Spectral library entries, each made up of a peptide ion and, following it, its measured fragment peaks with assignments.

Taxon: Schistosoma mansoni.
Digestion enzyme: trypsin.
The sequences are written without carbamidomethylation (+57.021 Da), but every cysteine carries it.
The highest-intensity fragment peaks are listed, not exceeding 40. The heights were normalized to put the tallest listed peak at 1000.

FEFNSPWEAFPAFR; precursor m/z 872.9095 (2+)
120.080 / 1000 [imm(F)]
129.102 / 388
130.086 / 182
136.076 / 400
147.113 / 194
171.113 / 130
175.119 / 382 [y1]
183.113 / 121
183.149 / 181
185.165 / 260
201.123 / 172
202.082 / 154 [NS internal]
204.134 / 117
213.160 / 155
216.098 / 126
227.102 / 143
228.134 / 127
229.117 / 126
243.134 / 151
249.123 / 311 [a2]
267.149 / 117
277.119 / 324 [b2]
286.139 / 155
317.177 / 202
360.155 / 116
414.273 / 196
473.246 / 136 [y4-NH3]
490.278 / 430 [y4]
547.236 / 173
548.321 / 136
637.346 / 209 [y5]
708.384 / 264 [y6]
837.432 / 202 [y7]
862.423 / 173
955.557 / 212
1023.505 / 140 [y8]
1103.600 / 150
1120.555 / 912 [y9]
1207.579 / 153 [y10]
1462.756 / 360
Confidence in the match: 0.99

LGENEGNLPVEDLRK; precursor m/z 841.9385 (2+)
120.081 / 95
129.102 / 302 [y1-H2O]
130.087 / 82 [y1-NH3]
136.076 / 198
147.113 / 132 [y1]
171.112 / 96 [b2]
173.128 / 65
175.119 / 253
183.114 / 63
185.165 / 65
197.128 / 99
201.123 / 172
213.160 / 75
226.081 / 78
228.135 / 64
243.109 / 62
243.135 / 78
244.092 / 106
288.202 / 178
301.116 / 75 [GEN internal]
399.198 / 130
416.298 / 361 [y3]
441.200 / 67 [PVED internal]
456.319 / 72
479.220 / 91
509.283 / 75
550.263 / 91
604.325 / 69
728.393 / 231
839.474 / 87 [y7-NH3]
856.491 / 1000 [y7]
951.459 / 142
969.578 / 84 [y8]
1050.531 / 100
1083.621 / 90 [y9]
1126.579 / 266
1140.644 / 248 [y10]
1142.635 / 70
1269.678 / 63 [y11]
1357.632 / 61
Confidence in the match: 0.99

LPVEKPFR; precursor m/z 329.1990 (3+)
69.070 / 96
72.081 / 254 [imm(V)]
74.060 / 37
84.045 / 37 [imm(E-H2O)]
84.081 / 157 [imm(K-NH3)]
85.102 / 54
86.097 / 1000 [imm(L/I)]
98.984 / 608
110.071 / 65
120.081 / 232 [imm(F)]
129.102 / 292
130.086 / 78
136.076 / 97
139.123 / 633
143.118 / 34
147.112 / 124
158.092 / 44 [y1-NH3]
169.133 / 214 [PV-CO internal]
174.992 / 101
175.118 / 249 [y1]
176.989 / 48
197.128 / 80 [PV internal]
199.168 / 471
201.123 / 73
207.112 / 56
225.185 / 100
227.175 / 64
240.133 / 61
260.196 / 35
276.166 / 36
322.187 / 54 [y2]
402.211 / 57 [y3-NH3]
419.239 / 233 [y3]
430.276 / 35
470.271 / 34
547.335 / 114 [y4]
658.366 / 44 [y5-H2O]
676.375 / 180 [y5]
775.445 / 117 [y6]
872.491 / 89 [y7]
Confidence in the match: 0.99

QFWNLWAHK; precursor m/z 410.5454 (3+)
86.097 / 1000 [imm(L/I)]
105.033 / 106
110.071 / 481 [imm(H)]
120.081 / 568 [imm(F)]
123.117 / 71
129.102 / 226 [y1-H2O]
130.065 / 173
130.086 / 111 [y1-NH3]
132.081 / 82
136.076 / 122
147.113 / 161 [y1]
149.024 / 131
159.092 / 812 [imm(W)]
170.060 / 111
175.119 / 145
183.982 / 75
200.139 / 70
201.123 / 150
209.103 / 219 [AH internal]
221.961 / 740
227.013 / 71
230.128 / 126
231.113 / 241
235.977 / 324
239.971 / 655
253.987 / 268
258.123 / 96 [b2-H2O]
266.161 / 112 [y2-H2O]
266.958 / 216
278.023 / 213
280.973 / 70
283.076 / 73
284.171 / 156 [y2]
292.039 / 268
296.034 / 115
310.050 / 103
355.207 / 126 [y3]
395.182 / 72 [WAH internal]
541.289 / 117 [y4]
551.257 / 84
Confidence in the match: 0.99